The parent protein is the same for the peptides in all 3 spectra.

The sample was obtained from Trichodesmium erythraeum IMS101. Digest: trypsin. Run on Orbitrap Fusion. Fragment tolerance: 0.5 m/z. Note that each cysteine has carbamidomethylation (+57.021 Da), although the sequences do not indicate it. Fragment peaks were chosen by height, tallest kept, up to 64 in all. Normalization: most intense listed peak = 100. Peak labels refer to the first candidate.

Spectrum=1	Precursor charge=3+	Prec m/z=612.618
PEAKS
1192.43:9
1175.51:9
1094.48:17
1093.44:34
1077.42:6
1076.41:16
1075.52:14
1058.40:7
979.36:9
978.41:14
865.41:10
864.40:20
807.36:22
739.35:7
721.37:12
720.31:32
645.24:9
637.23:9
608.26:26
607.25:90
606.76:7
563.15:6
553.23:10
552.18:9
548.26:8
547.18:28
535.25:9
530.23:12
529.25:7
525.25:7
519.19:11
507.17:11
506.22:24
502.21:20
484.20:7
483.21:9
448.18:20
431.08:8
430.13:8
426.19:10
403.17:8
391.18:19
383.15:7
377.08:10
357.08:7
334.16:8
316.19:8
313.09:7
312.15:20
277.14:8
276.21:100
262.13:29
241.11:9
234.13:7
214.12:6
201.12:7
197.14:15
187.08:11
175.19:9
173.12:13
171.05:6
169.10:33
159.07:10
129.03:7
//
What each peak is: [(175.19, "y1+"), (276.21, "y2+"), (391.18, "y3+"), (506.22, "y4+"), (607.25, "y5+"), (720.31, "y6+"), (807.36, "y7+"), (864.40, "y8+"), (978.41, "y9+"), (1093.44, "y10+"), (1192.43, "y11+"), (645.24, "y12++"), (187.08, "b2+"), (334.16, "b3+"), (448.18, "b4+"), (1076.41, "y10-NH3+"), (1175.51, "y11-NH3+"), (169.10, "b2-H2O+"), (316.19, "b3-H2O+"), (431.08, "b4-NH3+"), (529.25, "b5-H2O+"), (530.23, "b5-NH3+"), (159.07, "a2+"), (519.19, "a5+"), (547.18, "b5+ or y10++"), (507.17, "y4+ iso1"), (608.26, "y5+ iso1"), (721.37, "y6+ iso1"), (865.41, "y8+ iso1"), (979.36, "y9+ iso1"), (1077.42, "y10-NH3+ iso1"), (1094.48, "y10+ iso1")]
Leading candidate: ADFNVPVDNGSITDDTR
Probability: 99%

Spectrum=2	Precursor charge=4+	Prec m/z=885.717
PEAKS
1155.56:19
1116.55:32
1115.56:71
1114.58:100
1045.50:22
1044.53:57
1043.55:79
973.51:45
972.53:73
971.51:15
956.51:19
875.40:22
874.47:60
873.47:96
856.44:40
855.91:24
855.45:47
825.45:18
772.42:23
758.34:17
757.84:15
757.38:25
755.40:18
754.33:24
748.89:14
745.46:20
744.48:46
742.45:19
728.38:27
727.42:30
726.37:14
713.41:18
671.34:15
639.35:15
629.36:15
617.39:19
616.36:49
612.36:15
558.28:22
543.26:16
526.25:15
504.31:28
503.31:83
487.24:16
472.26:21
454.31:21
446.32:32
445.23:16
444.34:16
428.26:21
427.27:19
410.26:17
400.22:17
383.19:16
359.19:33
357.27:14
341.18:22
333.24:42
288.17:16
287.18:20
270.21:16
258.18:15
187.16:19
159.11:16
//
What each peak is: [(333.24, "y3+"), (446.32, "y4+"), (503.31, "y5+"), (616.36, "y6+"), (744.48, "y7+"), (873.47, "y8+"), (972.53, "y9+"), (1043.55, "y10+"), (1114.58, "y11+"), (159.11, "b2+"), (359.19, "b4+"), (472.26, "b5+"), (543.26, "b6+"), (671.34, "b7+"), (772.42, "b8+"), (956.51, "b10+"), (757.38, "b15++"), (258.18, "y2-H2O+"), (428.26, "y4-H2O+"), (727.42, "y7-NH3+"), (270.21, "b3-H2O+"), (341.18, "b4-H2O+"), (454.31, "b5-H2O+"), (754.33, "b8-H2O+"), (504.31, "y5+ iso1"), (617.39, "y6+ iso1"), (745.46, "y7+ iso1"), (874.47, "y8+ iso1"), (973.51, "y9+ iso1"), (1044.53, "y10+ iso1"), (1115.56, "y11+ iso1")]
Leading candidate: GTEAIAQTLADKQDAITIIGGGDSVAAVEQLGLGEK
Probability: 99%

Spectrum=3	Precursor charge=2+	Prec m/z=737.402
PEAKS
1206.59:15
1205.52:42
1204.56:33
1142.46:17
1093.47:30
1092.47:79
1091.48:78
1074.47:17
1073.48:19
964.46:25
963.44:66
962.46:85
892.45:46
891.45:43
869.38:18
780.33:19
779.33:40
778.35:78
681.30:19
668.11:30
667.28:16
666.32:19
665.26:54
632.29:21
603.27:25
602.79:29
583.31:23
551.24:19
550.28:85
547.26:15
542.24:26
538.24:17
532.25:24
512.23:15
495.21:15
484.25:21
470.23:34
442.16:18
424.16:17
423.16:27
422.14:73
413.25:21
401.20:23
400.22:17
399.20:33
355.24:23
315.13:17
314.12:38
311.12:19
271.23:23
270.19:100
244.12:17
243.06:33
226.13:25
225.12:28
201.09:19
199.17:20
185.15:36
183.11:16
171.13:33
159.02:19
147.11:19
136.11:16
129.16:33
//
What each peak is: [(147.11, "y1+"), (422.14, "y3+"), (550.28, "y4+"), (665.26, "y5+"), (778.35, "y6+"), (891.45, "y7+"), (962.46, "y8+"), (1091.48, "y9+"), (1204.56, "y10+"), (602.79, "y10++"), (171.13, "b2+"), (270.19, "b3+"), (512.23, "b5+"), (583.31, "b6+"), (129.16, "y1-H2O+"), (532.25, "y4-H2O+"), (1073.48, "y9-H2O+"), (355.24, "a4+"), (484.25, "a5+"), (423.16, "y3+ iso1"), (551.24, "y4+ iso1"), (666.32, "y5+ iso1"), (779.33, "y6+ iso1"), (963.44, "y8+ iso1")]
Leading candidate: IGVIEALLDKCDK
Probability: 99%

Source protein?
Phosphoglycerate kinase (pgk, Q10Z46).

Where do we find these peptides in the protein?
ADFNVPVDNGSITDDTR (23-39), IGVIEALLDKCDK (206-218), GTEAIAQTLADKQDAITIIGGGDSVAAVEQLGLGEK (334-369).

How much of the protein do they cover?
66/398 residues (17%).